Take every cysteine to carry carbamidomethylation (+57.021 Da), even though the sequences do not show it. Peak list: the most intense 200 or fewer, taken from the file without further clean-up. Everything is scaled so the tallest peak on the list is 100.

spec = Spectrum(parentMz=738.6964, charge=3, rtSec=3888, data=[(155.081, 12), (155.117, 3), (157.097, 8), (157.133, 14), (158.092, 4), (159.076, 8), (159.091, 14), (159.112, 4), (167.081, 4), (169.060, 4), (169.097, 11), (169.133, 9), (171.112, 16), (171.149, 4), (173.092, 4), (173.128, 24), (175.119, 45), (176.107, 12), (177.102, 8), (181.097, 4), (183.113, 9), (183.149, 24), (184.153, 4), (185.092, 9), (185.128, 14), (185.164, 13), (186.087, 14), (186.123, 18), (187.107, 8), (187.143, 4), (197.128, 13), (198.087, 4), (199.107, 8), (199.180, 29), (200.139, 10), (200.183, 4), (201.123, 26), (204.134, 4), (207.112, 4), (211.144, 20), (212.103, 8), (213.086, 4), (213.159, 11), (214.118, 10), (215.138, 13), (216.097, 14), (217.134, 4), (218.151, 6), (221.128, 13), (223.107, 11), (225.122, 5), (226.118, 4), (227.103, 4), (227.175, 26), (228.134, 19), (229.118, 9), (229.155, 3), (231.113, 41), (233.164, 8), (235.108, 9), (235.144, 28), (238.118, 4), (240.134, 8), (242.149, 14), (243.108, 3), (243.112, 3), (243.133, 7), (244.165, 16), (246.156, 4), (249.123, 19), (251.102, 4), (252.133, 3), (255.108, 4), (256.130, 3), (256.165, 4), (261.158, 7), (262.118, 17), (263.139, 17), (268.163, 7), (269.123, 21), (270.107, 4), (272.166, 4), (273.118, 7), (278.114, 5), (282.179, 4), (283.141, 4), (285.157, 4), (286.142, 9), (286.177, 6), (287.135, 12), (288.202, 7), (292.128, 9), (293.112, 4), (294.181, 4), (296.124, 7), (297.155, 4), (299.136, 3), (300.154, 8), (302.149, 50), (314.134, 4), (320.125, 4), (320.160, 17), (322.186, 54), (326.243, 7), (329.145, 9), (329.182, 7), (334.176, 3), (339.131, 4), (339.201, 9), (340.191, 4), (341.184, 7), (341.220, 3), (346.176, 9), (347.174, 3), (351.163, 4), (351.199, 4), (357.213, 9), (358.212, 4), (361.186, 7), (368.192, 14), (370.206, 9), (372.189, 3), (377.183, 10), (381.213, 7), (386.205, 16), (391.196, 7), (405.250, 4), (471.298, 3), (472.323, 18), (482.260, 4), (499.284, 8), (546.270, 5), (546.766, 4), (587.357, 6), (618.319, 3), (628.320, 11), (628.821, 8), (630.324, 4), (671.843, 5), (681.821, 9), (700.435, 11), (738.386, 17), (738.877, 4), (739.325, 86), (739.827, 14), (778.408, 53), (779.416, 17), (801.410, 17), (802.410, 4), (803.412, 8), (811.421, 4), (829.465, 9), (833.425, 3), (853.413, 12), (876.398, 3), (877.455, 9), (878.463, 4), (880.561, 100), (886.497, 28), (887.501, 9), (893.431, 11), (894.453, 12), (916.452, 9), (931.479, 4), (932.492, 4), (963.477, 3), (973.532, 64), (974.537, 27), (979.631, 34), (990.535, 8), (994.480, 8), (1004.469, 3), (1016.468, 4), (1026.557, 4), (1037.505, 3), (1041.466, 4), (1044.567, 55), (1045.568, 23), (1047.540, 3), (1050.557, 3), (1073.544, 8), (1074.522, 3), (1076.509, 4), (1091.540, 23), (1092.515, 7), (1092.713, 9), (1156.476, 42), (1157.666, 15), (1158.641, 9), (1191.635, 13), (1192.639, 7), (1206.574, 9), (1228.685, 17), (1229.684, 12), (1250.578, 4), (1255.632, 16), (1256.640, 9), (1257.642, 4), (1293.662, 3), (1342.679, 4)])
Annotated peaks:
  294.181 y2 +FK
  381.213 y3 +S
  341.184 y6^2 +SNV
  778.408 y7 +P
  893.431 y8 +D
  994.480 y9 +T
  1091.540 y10 +P
  546.270 y10^2
  1206.574 y11 +D
  833.425 y15^2
  186.087 b2 +AN
  287.135 b3 +T
  386.205 b4 +V
  876.398 y8-NH3
  1073.544 y10-H2O
  1074.522 y10-NH3
  169.060 b2-NH3
  269.123 b3-H2O
  270.107 b3-NH3
  368.192 b4-H2O
  630.324 b6-H2O
  158.092 a2
  779.416 y7+i
Suggested sequence: ANTVYVFNVDPTDPSNVSFK
Confidence: fairly confident, 90%
Mods: none | Precursor mass error: +1.5 ppm | Backbone bonds with an ion: 12 of 19 | Source protein: Phytase-like domain-containing protein (PHATRDRAFT_47612, B7G4A0) | Residues: 363-382 | Species: Phaeodactylum tricornutum

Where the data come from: Source species: Phaeodactylum tricornutum. Sample conditions: material: cells. Enzyme: trypsin. Data were collected on Q Exactive Plus.